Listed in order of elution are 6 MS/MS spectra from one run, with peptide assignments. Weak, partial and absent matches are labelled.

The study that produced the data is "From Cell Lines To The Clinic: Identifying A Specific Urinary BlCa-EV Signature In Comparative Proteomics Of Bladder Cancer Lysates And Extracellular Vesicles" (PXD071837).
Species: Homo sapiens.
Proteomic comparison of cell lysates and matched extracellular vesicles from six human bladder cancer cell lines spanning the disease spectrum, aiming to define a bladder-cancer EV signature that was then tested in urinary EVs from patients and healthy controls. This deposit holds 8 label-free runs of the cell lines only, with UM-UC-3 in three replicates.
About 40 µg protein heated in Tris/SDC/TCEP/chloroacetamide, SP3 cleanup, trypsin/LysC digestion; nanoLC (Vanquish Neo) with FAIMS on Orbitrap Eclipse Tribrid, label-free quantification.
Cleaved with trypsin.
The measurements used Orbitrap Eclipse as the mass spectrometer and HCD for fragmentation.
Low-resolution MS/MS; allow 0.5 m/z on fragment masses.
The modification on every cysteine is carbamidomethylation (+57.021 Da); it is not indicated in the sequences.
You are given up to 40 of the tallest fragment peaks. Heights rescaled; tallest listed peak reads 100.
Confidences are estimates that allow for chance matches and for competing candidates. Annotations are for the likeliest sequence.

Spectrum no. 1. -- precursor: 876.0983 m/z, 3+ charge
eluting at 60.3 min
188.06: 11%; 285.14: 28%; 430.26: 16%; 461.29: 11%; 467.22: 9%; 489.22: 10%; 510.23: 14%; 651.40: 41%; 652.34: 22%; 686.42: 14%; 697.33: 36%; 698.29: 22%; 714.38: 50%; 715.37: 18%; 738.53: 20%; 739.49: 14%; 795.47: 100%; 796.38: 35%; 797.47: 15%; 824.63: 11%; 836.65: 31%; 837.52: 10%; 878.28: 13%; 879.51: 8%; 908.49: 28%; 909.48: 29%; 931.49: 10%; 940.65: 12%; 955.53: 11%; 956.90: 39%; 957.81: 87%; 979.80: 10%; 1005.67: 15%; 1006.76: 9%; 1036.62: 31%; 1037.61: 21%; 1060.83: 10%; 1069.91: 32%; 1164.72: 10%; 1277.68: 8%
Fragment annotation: 461.29 is a(5); 489.22 is b(5); 651.40 is y(7); 652.34 is y(7) iso1; 686.42 is a(8); 697.33 is b(8)-NH3; 714.38 is b(8); 715.37 is b(8) iso1; 738.53 is y(8); 795.47 is y(9); 796.38 is y(9) iso1; 824.63 is b(19)²⁺; 836.65 is y(19)²⁺; 908.49 is y(10) or y(21)²⁺; 955.53 is b(11); 956.90 is y(22)²⁺; 1036.62 is y(12); 1037.61 is y(12) iso1; 1060.83 is y(25)-H2O²⁺; 1069.91 is y(25)²⁺; 1164.72 is y(13); 1277.68 is b(15)
Best match: GFP[Oxidation]GNPGAPGSPGPAGQQGAIGSPGPAGPR
Reliability: 0.30
Runners-up: another sequence or form (0.70)

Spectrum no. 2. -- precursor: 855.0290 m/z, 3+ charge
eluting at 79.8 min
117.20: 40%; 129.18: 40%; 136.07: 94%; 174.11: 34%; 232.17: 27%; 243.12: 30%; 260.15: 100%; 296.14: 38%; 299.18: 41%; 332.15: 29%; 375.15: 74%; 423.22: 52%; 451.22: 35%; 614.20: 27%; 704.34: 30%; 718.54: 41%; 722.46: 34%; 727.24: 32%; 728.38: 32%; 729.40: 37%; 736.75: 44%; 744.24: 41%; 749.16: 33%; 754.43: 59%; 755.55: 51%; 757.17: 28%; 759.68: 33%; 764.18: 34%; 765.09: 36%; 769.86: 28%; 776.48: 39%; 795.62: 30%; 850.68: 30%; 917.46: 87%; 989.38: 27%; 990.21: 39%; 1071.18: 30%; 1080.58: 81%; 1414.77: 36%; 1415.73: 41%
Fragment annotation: 129.18 is y(1)-H2O; 136.07 is Y immonium; 232.17 is a(2); 243.12 is b(2)-NH3; 260.15 is b(2); 375.15 is y(3); 423.22 is b(3); 754.43 is y(7); 764.18 is y(13)²⁺; 850.68 is y(15)²⁺; 917.46 is y(8); 1071.18 is y(18)²⁺; 1080.58 is y(9); 1414.77 is y(12)
Best match: VCYYYDGDIGNYYYGQGHPMK
Reliability: 0.99
Explained intensity: 46%

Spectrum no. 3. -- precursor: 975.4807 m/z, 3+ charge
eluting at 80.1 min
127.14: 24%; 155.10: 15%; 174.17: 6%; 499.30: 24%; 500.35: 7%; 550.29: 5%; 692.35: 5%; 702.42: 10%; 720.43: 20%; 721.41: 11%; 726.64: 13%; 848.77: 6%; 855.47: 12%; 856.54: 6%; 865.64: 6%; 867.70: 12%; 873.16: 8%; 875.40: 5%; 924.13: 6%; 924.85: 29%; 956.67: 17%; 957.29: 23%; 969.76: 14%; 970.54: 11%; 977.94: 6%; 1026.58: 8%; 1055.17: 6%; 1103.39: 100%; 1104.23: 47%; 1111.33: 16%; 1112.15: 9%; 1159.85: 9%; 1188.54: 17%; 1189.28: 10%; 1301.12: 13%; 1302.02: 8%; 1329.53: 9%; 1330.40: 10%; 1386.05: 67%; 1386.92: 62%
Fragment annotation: 127.14 is a(2); 155.10 is b(2); 499.30 is y(5); 500.35 is y(5) iso1; 550.29 is b(6); 692.35 is a(8); 702.42 is b(8)-H2O; 720.43 is b(8); 721.41 is b(8) iso1; 726.64 is y(15)²⁺; 855.47 is y(9); 867.70 is y(28)³⁺; 924.13 is y(30)³⁺; 956.67 is y(31)³⁺; 1103.39 is y(24)²⁺; 1159.85 is y(25)²⁺; 1188.54 is y(26)²⁺; 1301.12 is y(28)²⁺; 1329.53 is y(29)²⁺; 1386.05 is y(30)²⁺
Best match: GPP[Oxidation]GPQGLPGLAGTAGEPGRDGNPGSDGLPGR
Reliability: 0.35
Runners-up: another sequence or form (0.65)

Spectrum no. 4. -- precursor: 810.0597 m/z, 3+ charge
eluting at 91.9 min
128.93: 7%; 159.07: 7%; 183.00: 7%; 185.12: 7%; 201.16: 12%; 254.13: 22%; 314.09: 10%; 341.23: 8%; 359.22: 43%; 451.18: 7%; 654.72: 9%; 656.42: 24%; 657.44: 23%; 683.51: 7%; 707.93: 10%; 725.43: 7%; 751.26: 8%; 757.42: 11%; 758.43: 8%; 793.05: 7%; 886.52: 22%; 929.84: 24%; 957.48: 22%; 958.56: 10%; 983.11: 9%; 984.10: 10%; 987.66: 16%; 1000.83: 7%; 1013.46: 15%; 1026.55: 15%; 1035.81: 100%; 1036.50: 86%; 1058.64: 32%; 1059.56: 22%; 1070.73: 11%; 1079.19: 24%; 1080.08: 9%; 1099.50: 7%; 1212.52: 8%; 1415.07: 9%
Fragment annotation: 159.07 is b(2); 201.16 is y(2)-H2O; 254.13 is b(3)-H2O; 341.23 is b(4)-H2O; 359.22 is b(4); 654.72 is y(12)²⁺; 656.42 is y(6); 757.42 is y(7); 793.05 is y(14)²⁺; 886.52 is y(8); 929.84 is y(17)²⁺; 957.48 is y(9); 958.56 is y(9) iso1; 1026.55 is y(19)-H2O²⁺; 1035.81 is y(19)²⁺; 1058.64 is y(10); 1059.56 is y(10) iso1; 1079.19 is y(20)²⁺
Best match: ASLSPDASDFEHITAETPSRPLS
Reliability: 0.99
Explained intensity: 59%

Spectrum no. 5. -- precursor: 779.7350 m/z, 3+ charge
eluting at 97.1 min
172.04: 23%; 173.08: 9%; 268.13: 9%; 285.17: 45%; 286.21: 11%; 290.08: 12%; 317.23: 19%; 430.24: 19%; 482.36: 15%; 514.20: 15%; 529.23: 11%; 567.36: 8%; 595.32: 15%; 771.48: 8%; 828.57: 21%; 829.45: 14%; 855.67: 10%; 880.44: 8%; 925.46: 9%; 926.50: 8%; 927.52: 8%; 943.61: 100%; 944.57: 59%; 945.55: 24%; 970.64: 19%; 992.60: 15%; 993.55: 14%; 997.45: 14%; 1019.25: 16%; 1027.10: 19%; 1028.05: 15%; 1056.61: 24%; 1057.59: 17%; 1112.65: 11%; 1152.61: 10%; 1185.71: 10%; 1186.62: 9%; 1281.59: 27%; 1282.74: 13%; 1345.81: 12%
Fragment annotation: 172.04 is b(2); 268.13 is b(3)-NH3; 285.17 is b(3); 317.23 is y(3); 430.24 is y(4); 482.36 is b(5)-NH3; 529.23 is y(5) or y(10)²⁺; 771.48 is y(7); 828.57 is y(8); 829.45 is y(8) iso1; 855.67 is y(15)²⁺; 925.46 is y(9)-H2O; 943.61 is y(9); 944.57 is y(9) iso1; 970.64 is y(17)²⁺; 992.60 is b(9); 1027.10 is y(18)²⁺; 1056.61 is y(10); 1057.59 is y(10) iso1; 1152.61 is b(10); 1185.71 is y(11); 1186.62 is y(11) iso1; 1281.59 is b(11); 1282.74 is b(11) iso1; 1345.81 is y(12)
Best match: NGLLTEHNICEIN[Deamidated]GQNVIGLK
Reliability: 0.85
Runners-up: NGLLTEHNICEINGQN[Deamidated]VIGLK (0.10)
Explained intensity: 74%

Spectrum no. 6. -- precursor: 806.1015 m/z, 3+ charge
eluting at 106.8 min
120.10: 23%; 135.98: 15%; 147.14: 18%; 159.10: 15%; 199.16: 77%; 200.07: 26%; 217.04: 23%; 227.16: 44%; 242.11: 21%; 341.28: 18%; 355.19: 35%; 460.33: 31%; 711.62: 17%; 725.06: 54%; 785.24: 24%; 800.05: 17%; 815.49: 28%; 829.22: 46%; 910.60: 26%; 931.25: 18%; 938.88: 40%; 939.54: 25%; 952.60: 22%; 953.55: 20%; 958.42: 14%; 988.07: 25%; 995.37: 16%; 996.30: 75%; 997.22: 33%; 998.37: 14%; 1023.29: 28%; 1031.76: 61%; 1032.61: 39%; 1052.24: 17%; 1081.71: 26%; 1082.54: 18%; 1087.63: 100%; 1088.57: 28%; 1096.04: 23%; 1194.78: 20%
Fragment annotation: 120.10 is F immonium; 135.98 is Y immonium; 147.14 is y(1); 199.16 is a(2); 227.16 is b(2); 242.11 is y(2)-H2O; 355.19 is b(3); 460.33 is y(4); 785.24 is y(14)²⁺; 815.49 is y(8); 829.22 is y(15)²⁺; 910.60 is y(16)²⁺; 938.88 is y(17)²⁺; 952.60 is y(9); 996.30 is y(18)²⁺; 1031.76 is y(19)²⁺; 1081.71 is y(10); 1082.54 is y(10) iso1; 1096.04 is y(20)²⁺; 1194.78 is y(11)
Best match: IIQANGYSFIN[Deamidated]IEHGQAVSLLK
Reliability: 0.65
Runners-up: IIQAN[Deamidated]GYSFINIEHGQAVSLLK (0.20)